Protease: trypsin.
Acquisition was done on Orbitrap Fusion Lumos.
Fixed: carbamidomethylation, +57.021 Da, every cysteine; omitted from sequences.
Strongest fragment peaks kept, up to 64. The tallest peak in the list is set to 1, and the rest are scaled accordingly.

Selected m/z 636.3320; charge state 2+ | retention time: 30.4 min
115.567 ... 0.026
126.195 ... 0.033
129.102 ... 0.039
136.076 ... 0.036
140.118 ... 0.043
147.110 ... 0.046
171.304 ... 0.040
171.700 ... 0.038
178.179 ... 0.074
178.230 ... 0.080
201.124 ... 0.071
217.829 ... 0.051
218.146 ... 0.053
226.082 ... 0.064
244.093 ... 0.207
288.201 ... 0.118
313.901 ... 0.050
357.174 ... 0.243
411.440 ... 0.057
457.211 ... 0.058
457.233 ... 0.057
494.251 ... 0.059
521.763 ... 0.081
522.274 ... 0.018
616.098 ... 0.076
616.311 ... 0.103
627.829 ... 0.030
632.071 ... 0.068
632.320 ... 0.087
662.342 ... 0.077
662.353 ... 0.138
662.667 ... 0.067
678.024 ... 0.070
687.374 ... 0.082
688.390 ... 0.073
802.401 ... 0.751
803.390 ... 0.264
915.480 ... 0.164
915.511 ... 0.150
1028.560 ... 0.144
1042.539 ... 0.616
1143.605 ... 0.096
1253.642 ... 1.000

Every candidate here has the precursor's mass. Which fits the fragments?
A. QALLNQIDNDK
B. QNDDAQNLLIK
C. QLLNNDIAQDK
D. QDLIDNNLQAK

(D)

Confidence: 99%
Annotation:
129.102 → y1-H2O
147.110 → y1
201.124 → y2-NH3
218.146 → y2
226.082 → b2-H2O
244.093 → b2
357.174 → b3
627.829 → p-NH3++
687.374 → y6
802.401 → y7
915.480 → y8
1028.560 → y9
1143.605 → y10